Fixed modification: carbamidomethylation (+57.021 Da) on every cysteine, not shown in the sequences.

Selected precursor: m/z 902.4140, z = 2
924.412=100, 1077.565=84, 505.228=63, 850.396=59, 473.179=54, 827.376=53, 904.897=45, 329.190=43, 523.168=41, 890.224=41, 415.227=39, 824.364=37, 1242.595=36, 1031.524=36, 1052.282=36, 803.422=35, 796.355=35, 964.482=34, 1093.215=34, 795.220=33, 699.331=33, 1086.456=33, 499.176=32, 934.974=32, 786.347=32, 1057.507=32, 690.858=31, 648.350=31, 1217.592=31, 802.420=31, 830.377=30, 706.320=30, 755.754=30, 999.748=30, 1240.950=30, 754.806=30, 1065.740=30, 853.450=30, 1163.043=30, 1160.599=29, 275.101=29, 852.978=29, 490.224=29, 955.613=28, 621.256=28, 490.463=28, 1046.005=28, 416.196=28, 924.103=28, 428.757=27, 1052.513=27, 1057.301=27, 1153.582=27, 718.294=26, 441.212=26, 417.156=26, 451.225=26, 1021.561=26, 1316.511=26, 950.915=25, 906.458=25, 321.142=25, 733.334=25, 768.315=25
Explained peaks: 473.179: b4+ | 733.334: b6+ | 796.355: y6+ | 924.412: y7+
Proposed peptide: DIDEFLFQSQNYER
How sure: fairly confident, 90%
Close rivals: none
Mods: none
Molecular formula: C80H114N20O28
Calculated monoisotopic mass: 1802.8111 Da
Share of listed intensity explained: 10%
Bonds covered: 4 of 13
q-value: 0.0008
Observed mass: 1802.813 Da
Order not shown by the fragments: D1-E4, F5-L6, S9-R14

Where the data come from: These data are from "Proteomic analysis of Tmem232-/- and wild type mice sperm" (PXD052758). Species sampled: Mus musculus. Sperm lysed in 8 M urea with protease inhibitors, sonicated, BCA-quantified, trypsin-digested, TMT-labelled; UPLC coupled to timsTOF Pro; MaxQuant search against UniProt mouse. Conditions of this sample: material: sperm from caudal epididymis; time: 8 weeks old; multiplexed genotypes: Tmem232 knockout and wild type. Proteolytic enzyme: trypsin. Recorded on timsTOF Pro. Processing: isotope clusters collapsed and converted to charge 1; other peaks left as measured.